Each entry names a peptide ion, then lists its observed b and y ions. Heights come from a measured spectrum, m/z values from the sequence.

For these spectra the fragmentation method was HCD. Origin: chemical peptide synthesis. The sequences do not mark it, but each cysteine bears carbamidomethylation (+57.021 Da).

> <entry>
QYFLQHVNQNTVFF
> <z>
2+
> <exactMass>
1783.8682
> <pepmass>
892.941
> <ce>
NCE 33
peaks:
166.09,24 (y1)
292.13,31 (b2)
313.15,100 (y2)
439.20,28 (b3)
515.76,7 (b8++)
552.28,9 (b4)
579.79,10 (b9++)
636.81,14 (b10++)
687.33,8 (b11++)
817.40,18 (b6)
916.47,28 (b7)
1030.51,18 (b8)
1158.57,12 (b9)
1272.61,10 (b10)
1373.66,9 (b11)
1472.73,6 (b12)

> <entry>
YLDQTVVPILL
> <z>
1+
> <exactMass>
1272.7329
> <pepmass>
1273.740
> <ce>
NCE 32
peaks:
245.19,52 (y2)
277.15,61 (b2)
392.18,83 (b3)
455.32,100 (y4)
520.24,61 (b4)
554.39,36 (y5)
621.29,61 (b5)
720.36,47 (b6)
819.42,21 (b7)

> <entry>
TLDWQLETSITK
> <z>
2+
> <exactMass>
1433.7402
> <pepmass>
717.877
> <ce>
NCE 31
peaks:
147.11,61 (y1)
215.14,90 (b2)
248.16,48 (y2)
330.17,68 (b3)
361.24,10 (y3)
448.28,19 (y4)
516.25,16 (b4)
549.32,39 (y5)
678.37,55 (y6)
791.45,100 (y7)
919.51,48 (y8)
1105.59,58 (y9)
1220.62,81 (y10)

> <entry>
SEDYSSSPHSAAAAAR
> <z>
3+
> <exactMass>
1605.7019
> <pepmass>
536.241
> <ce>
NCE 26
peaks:
217.08,31 (b2)
332.11,23 (b3)
377.70,6 (y8++)
388.23,2 (y4)
426.23,14 (y9++)
459.27,2 (y5)
469.74,6 (y10++)
495.17,2 (b4)
513.26,16 (y11++)
556.78,48 (y12++)
617.34,8 (y7)
638.31,35 (y13++)
695.82,100 (y14++)
754.40,3 (y8)
760.34,3 (y15++)
851.45,12 (y9)
938.48,2 (y10)
1025.51,1 (y11)

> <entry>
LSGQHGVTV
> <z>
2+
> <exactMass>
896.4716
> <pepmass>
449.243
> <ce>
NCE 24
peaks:
118.09,32 (y1)
201.12,50 (b2)
219.13,100 (y2)
258.14,2 (b3)
340.18,8 (b7++)
349.19,5 (y7++)
375.22,1 (y4)
386.20,2 (b4)
390.70,40 (b8++)
392.70,9 (y8++)
512.28,9 (y5)
523.26,7 (b5)
580.28,15 (b6)
640.34,2 (y6)
679.35,94 (b7)
697.36,66 (y7)
780.40,40 (b8)
784.39,81 (y8)

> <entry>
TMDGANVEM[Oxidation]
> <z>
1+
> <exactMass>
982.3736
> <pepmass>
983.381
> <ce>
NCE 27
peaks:
166.05,15 (y1)
233.10,5 (b2)
295.10,49 (y2)
348.12,9 (b3)
394.16,19 (y3)
405.14,5 (b4)
476.18,15 (b5)
508.21,31 (y4)
579.24,8 (y5)
590.22,47 (b6)
636.27,12 (y6)
689.29,100 (b7)
751.29,13 (y7)
818.33,20 (b8)
882.33,3 (y8)

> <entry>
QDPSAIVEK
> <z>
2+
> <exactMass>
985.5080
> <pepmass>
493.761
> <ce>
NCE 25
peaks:
147.11,7 (y1)
244.09,33 (b2)
276.16,9 (y2)
372.22,100 (y7++)
375.22,20 (y3)
429.73,2 (y8++)
488.31,12 (y4)
559.34,8 (y5)
646.38,10 (y6)
743.43,58 (y7)
858.46,4 (y8)

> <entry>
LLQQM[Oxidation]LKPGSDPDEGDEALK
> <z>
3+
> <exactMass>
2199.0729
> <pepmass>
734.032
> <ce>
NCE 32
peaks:
147.11,20 (y1)
227.18,40 (b2)
260.20,13 (y2)
331.23,11 (y3)
355.23,20 (b3)
460.28,19 (y4)
483.29,5 (b4)
487.23,55 (y9++)
544.74,2 (y10++)
575.30,2 (y5)
614.32,4 (b11++)
630.33,11 (b5)
632.33,29 (y6)
665.29,49 (y13++)
729.34,29 (y14++)
743.41,8 (b6)
761.37,27 (y7)
785.88,12 (y15++)
859.40,32 (y16++)
871.51,2 (b7)
876.39,21 (y8)
923.43,21 (y17++)
970.95,2 (b18++)
973.45,100 (y9)
987.46,20 (y18++)
1044.00,6 (y19++)
1088.47,6 (y10)
1227.64,5 (b11)
1232.53,6 (y12)
1329.58,53 (y13)